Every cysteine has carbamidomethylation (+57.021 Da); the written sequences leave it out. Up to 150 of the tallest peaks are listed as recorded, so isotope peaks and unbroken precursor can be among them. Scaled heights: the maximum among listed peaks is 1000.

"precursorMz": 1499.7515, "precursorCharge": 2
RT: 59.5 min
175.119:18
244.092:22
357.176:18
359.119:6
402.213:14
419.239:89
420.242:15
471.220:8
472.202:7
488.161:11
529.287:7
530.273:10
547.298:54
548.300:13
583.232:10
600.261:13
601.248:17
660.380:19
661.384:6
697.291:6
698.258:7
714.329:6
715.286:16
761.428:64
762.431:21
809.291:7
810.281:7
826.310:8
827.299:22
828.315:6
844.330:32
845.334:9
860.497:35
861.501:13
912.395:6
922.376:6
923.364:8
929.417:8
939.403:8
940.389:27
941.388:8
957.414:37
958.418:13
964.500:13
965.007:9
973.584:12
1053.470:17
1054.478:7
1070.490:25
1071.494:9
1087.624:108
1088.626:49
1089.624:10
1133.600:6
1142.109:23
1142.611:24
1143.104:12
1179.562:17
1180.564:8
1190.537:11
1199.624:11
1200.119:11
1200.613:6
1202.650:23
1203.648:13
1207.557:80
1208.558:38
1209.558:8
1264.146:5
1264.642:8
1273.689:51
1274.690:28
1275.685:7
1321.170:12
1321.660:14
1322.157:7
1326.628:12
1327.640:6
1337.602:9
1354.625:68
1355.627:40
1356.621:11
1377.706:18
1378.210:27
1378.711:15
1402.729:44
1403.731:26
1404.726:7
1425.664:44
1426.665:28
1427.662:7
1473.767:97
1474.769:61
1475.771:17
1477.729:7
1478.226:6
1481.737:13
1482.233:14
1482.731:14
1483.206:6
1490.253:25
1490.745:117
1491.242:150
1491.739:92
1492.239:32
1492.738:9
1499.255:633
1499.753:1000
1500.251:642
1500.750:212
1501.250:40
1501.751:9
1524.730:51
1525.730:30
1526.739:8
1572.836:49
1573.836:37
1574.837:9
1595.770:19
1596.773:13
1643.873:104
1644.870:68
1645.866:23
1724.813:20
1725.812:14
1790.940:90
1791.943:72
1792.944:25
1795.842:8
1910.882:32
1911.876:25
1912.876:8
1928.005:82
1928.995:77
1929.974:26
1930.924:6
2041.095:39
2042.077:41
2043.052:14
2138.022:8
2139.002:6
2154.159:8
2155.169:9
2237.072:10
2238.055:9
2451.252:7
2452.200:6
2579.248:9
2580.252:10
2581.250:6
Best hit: NELNEDEILHFAVAEADNIVTLQPFR isolated at M+1
Conf.: 90%
Runners-up: -
Modifications: none | Molecular formula: C133H205N35O44 | Explained intensity: 94% | Organism: Homo sapiens
Ion assignments: 175.119 [y1], 244.092 [b2], 357.176 [b3], 359.119 [int(NED)], 402.213 [y3-NH3], 419.239 [y3], 420.242 [y3 isotope], 471.220 [b4], 472.202 [int(LNED)], 488.161 [int(NEDE)], 529.287 [y4-H2O], 530.273 [y4-NH3], 547.298 [y4], 548.300 [y4 isotope], 583.232 [b5-NH3], 600.261 [b5], 660.380 [y5], 661.384 [y5 isotope], 698.258 [b6-NH3], 715.286 [b6], 761.428 [y6], 762.431 [y6 isotope], 827.299 [b7-NH3], 844.330 [b7], 845.334 [b7 isotope], 860.497 [y7], 861.501 [y7 isotope], 929.417 [a8], 939.403 [b8-H2O], 940.389 [b8-NH3], 941.388 [b8-NH3 isotope], 957.414 [b8], 958.418 [b8 isotope], 964.500 [y17++], 965.007 [y17++ isotope], 973.584 [y8], 1053.470 [b9-NH3], 1054.478 [b9-NH3 isotope], 1070.490 [b9], 1071.494 [b9 isotope], 1087.624 [y9], 1088.626 [y9 isotope], 1089.624 [y9 2nd isotope], 1133.600 [y20-NH3++], 1142.109 [y20++], 1142.611 [y20++ isotope], 1143.104 [y20++ 2nd isotope], 1179.562 [a10], 1180.564 [a10 isotope], 1190.537 [b10-NH3], 1199.624 [y21++], 1200.119 [y21++ isotope], 1200.613 [y21++ 2nd isotope], 1202.650 [y10], 1203.648 [y10 isotope], 1207.557 [b10], 1208.558 [b10 isotope], 1209.558 [b10 2nd isotope], 1264.146 [y22++], 1264.642 [y22++ isotope], 1273.689 [y11], 1274.690 [y11 isotope], 1275.685 [y11 2nd isotope], 1321.170 [y23++], 1326.628 [a11], 1327.640 [a11 isotope], 1337.602 [b11-NH3], 1354.625 [b11], 1355.627 [b11 isotope], 1356.621 [b11 2nd isotope], 1377.706 [y24++], 1378.210 [y24++ isotope], 1378.711 [y24++ 2nd isotope], 1402.729 [y12], 1403.731 [y12 isotope], 1404.726 [y12 2nd isotope], 1425.664 [b12], 1426.665 [b12 isotope], 1427.662 [b12 2nd isotope], 1473.767 [y13], 1474.769 [y13 isotope], 1475.771 [y13 2nd isotope], 1490.253 [precursor-H2O++], 1490.745 [precursor-NH3++], 1491.242 [precursor-NH3++ isotope], 1491.739 [precursor-NH3++ 2nd isotope], 1492.239 [precursor-NH3++ 3rd isotope], 1499.255 [precursor++], 1499.753 [precursor++ isotope], 1500.251 [precursor++ 2nd isotope], 1500.750 [precursor++ 3rd isotope], 1524.730 [b13], 1525.730 [b13 isotope], 1526.739 [b13 2nd isotope], 1572.836 [y14], 1573.836 [y14 isotope], 1574.837 [y14 2nd isotope], 1595.770 [b14], 1596.773 [b14 isotope], 1643.873 [y15], 1644.870 [y15 isotope], 1645.866 [y15 2nd isotope], 1724.813 [b15], 1725.812 [b15 isotope], 1790.940 [y16], 1791.943 [y16 isotope], 1792.944 [y16 2nd isotope], 1795.842 [b16], 1910.882 [b17], 1911.876 [b17 isotope], 1912.876 [b17 2nd isotope], 1928.005 [y17], 1928.995 [y17 isotope], 2041.095 [y18], 2154.159 [y19], 2155.169 [y19 isotope], 2237.072 [b20], 2579.248 [b23], 2580.252 [b23 isotope], 2581.250 [b23 2nd isotope]

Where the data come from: The sample under study is from Homo sapiens. Enzymatic digestion was performed using trypsin. Note that fragmentation was by HCD.